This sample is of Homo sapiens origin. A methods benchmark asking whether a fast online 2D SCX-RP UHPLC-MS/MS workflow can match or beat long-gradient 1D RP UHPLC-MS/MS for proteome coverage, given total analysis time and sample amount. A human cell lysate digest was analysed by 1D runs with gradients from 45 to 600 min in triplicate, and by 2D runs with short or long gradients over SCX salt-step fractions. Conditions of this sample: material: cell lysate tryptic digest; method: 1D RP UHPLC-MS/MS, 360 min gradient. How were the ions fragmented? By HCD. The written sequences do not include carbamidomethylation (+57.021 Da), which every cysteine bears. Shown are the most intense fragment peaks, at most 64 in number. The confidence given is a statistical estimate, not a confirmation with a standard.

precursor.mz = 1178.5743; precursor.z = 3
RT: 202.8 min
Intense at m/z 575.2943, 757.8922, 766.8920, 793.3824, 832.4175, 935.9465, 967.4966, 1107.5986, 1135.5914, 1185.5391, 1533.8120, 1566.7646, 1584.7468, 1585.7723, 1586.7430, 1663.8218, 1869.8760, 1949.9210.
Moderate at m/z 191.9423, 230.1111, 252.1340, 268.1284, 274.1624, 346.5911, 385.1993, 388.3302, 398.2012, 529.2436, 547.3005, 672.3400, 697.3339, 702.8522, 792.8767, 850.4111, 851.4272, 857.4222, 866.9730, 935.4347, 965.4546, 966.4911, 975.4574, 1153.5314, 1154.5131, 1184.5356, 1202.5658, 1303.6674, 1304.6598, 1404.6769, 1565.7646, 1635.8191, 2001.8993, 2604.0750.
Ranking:
#1 RPSYAPPPTPAPATQMPSTPGFVGYNPYSHLAY isolated at M+1 90%
Monoisotopic mass: 3531.6922 Da
Share of listed intensity explained: 67%
Cleavages seen: 12 of 32
From protein: SWI/SNF-related matrix-associated actin-dependent regulator of chromatin subfamily E member 1 (SMARCE1, Q969G3)
Position in protein: 4-36
Observed mass: 3532.701 Da (M+1 peak)
Order not shown by the fragments: R1-A5, P8-T9, P10-A11, P12-A13, T14-Q15, P17-T19, P20-V23, G24-N26, P27-S29, H30-Y33
Ion assignments: {"int(TQ)": 230.1111, "y4++": 252.1340, "b7++": 385.1993, "int(PATQ)": 398.2012, "int(PATQM)": 529.2436, "a5": 547.3005, "b5": 575.2943, "b6": 672.3400, "b15-H2O++": 757.8922, "b15++": 766.8920, "y14++": 792.8767, "y14++ iso1": 793.3824, "b16++": 832.4175, "y7": 850.4111, "y17++": 935.4347, "b9": 967.4966, "a11": 1107.5986, "b11": 1135.5914, "y10": 1184.5356, "y10 iso1": 1185.5391, "b13": 1303.6674, "b13 iso1": 1304.6598, "y14": 1584.7468, "a16": 1635.8191, "b16": 1663.8218, "y17": 1869.8760}